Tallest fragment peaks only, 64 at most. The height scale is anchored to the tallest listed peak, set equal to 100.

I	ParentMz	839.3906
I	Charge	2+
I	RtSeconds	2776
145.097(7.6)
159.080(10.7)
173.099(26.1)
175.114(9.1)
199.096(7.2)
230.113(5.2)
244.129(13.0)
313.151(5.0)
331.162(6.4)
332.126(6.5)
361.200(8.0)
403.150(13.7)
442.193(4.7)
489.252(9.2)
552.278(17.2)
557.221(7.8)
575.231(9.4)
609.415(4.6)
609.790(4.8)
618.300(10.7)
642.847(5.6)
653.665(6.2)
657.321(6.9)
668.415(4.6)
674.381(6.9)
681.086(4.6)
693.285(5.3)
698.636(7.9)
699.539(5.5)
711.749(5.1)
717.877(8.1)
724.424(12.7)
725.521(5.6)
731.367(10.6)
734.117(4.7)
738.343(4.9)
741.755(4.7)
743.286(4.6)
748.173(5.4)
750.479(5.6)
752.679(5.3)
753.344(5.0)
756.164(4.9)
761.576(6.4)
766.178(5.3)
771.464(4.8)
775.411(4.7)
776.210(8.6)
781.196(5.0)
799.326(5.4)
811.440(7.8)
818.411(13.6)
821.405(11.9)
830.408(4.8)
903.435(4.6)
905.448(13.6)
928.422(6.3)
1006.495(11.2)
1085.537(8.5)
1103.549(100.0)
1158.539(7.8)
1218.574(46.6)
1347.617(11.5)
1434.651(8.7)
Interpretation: TAASEDPTSSLEQWR (0.99)
PTMs: none
Chemical formula: C70H108N20O28
Calculated monoisotopic mass: 1676.7642 Da
Intensity explained: 52%
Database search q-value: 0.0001
Protein match: Mediator complex subunit MED17 (MED17, A0A125YGX7)
Residues: 748-762
Residues the ladder does not order: T1-A2, S10-L11, W14-R15
Fragment assignments: 361.200 y2, 489.252 y3, 618.300 y4, 818.411 y6, 905.448 y7, 1006.495 y8, 1103.549 y9, 552.278 y9²⁺, 1218.574 y10, 609.790 y10²⁺, 1347.617 y11, 1434.651 y12, 753.344 y13²⁺, 244.129 b3, 331.162 b4, 575.231 b6, 1085.537 y9-H2O, 313.151 b4-H2O, 442.193 b5-H2O, 557.221 b6-H2O, 145.097 a2, 230.113 int(AAS)

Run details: The sample was taken from Toxoplasma gondii ME49. Sample details: extract: streptavidin enrichment of biotinylated proteins, in-gel tryptic digest. Enzyme used for proteolysis: trypsin.